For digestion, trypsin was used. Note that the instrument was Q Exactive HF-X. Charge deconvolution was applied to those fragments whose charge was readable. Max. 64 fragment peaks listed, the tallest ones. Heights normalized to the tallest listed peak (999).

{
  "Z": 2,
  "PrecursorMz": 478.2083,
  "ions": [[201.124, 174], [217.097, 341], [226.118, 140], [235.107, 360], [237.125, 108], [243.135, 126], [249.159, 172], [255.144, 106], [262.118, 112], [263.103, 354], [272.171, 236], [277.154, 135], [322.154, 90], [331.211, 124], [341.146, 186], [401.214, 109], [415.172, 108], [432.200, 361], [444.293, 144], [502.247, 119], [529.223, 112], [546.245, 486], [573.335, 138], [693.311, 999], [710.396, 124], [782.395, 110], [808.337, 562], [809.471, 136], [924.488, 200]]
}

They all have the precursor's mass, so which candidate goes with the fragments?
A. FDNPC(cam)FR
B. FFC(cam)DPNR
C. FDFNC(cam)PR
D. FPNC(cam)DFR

Option C. Per candidate, the matched b and y ions number 3 for A, 1 for B, 6 for C and 1 for D.

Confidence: firm, 99%
Fragment assignments:
a2 235.107
y2-NH3 255.144
internal-FN 262.118
b2 263.103
y2 272.171
y3-NH3 415.172
y3 432.200
y4 546.245
y5 693.311
y6 808.337